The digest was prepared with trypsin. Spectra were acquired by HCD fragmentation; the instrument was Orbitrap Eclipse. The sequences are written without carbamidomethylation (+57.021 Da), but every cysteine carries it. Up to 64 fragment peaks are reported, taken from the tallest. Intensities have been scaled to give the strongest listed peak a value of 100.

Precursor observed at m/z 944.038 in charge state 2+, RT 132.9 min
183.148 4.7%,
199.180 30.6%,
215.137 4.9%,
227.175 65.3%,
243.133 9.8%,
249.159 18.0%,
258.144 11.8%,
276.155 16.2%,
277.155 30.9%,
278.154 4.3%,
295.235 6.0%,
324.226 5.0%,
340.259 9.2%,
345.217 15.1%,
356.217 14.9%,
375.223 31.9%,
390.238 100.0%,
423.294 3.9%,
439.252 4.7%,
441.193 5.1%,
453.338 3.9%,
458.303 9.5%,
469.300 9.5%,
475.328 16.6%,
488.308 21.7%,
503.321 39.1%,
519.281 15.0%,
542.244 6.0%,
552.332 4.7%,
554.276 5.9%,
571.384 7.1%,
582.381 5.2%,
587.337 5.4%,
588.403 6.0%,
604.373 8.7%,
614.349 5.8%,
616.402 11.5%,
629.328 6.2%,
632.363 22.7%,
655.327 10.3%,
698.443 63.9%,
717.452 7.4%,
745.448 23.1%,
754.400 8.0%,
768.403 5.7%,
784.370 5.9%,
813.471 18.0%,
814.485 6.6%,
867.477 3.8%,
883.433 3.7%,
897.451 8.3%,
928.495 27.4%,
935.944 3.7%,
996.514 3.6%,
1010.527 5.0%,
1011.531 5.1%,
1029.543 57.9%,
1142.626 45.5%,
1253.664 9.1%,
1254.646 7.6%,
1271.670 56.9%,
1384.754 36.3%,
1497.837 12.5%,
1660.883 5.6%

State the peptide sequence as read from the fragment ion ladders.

Precursor neutral mass is 1886.061 Da (m/z 944.038, charge state 2+).

From a start of water plus a proton (19.018), the y ions read from the C-terminal end:
y2 276.155: +257.137 = possibly E + K, or R + T (order not shown)
y3 375.223: +99.068 = V
y4 488.308: +113.085 = L/I
y6 698.443: +210.135 = possibly L/I + P (order not shown)
y7 813.471: +115.028 = D
y8 928.495: +115.024 = D
y9 1029.543: +101.048 = T
y10 1142.626: +113.083 = L/I
y11 1271.670: +129.044 = E
y12 1384.754: +113.084 = L/I
y13 1497.837: +113.083 = L/I
Interval from the last y ion to the full peptide (MH+): 389.23 = an open gap

b ladder, read from the N-terminal end, beginning with a proton (1.007):
b2 227.175: +226.168 = tentatively L/I + L/I
b3 390.238: +163.063 = Y
b4 503.321: +113.083 = L/I
b5 616.402: +113.081 = L/I
b6 745.448: +129.046 = E

Reading, N- to C-terminus: <226.168>YLLELTDD<210.135>LV<257.137> (unresolved stretches are given as masses). Leu and Ile weigh the same, so both are written L.

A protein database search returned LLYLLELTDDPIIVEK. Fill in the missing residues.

- LL: calculated 226.168, observed 226.168
- PI: calculated 210.137, observed 210.135
- EK: calculated 257.138, observed 257.137
Calculated mass 1886.065 Da; observed 1886.061 Da.

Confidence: 0.99
Identified fragments: 276.155 y2+, 375.223 y3+, 488.308 y4+, 698.443 y6+, 813.471 y7+, 928.495 y8+, 1029.543 y9+, 1142.626 y10+, 1271.670 y11+, 1384.754 y12+, 1497.837 y13+, 227.175 b2+, 390.238 b3+, 503.321 b4+, 616.402 b5+, 745.448 b6+, 258.144 y2-H2O+, 1011.531 y9-H2O+, 1253.664 y11-H2O+, 1254.646 y11-NH3+, 199.180 a2+, 475.328 a4+, 717.452 a6+, 215.137 internal-LT, 243.133 internal-LE, 249.159 internal-LY-CO, 277.155 internal-LY, 324.226 internal-PII, 356.217 internal-LLE, 423.294 internal-PIIV, 439.252 internal-DPII, 469.300 internal-LLEL, 519.281 internal-YLLE